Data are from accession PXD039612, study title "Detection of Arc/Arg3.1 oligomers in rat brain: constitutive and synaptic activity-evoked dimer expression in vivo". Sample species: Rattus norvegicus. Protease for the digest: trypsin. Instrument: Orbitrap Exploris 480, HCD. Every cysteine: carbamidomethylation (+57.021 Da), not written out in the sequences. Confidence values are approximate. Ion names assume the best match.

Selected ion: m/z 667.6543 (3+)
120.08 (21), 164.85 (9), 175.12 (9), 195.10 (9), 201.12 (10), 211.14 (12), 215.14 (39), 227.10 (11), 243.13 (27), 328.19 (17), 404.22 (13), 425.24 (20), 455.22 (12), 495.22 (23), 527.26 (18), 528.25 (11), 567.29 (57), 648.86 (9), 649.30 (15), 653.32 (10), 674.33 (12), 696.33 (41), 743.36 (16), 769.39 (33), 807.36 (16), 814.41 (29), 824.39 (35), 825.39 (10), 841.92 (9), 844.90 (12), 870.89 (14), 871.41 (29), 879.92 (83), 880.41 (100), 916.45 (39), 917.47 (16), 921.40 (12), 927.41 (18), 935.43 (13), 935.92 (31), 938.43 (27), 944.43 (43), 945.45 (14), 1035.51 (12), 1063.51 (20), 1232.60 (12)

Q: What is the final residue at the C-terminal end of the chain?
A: R (arginine).

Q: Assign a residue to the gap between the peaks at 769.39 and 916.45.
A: The gap amounts to 147.06; the matching residue is phenylalanine (F) at residue mass 147.07.

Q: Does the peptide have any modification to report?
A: Modifications to report: none.

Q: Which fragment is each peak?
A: {"imm(F)": 120.08, "y1": 175.12, "a2": 215.14, "b2": 243.13, "y3": 404.22, "y4": 567.29, "b11++": 653.32, "y5": 696.33, "b7": 769.39, "y6-NH3": 807.36, "y6": 824.39, "y14-NH3++": 871.41, "y14++": 879.92, "y14++ 13C": 880.41, "b8": 916.45, "y7-NH3": 921.40, "y15-H2O++": 935.43, "y15-NH3++": 935.92, "y7": 938.43, "y15++": 944.43, "b9": 1063.51}

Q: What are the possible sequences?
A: LEASRPDFFNQEYQTR (99%)

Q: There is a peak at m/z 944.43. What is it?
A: Identity of m/z 944.43: y15++ - the last 15 residues (EASRPDFFNQEYQTR), charge 2+.

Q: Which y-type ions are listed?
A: y1, y3, y4, y5, y6, y7, y14 and y15.

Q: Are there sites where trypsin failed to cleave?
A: No site was missed.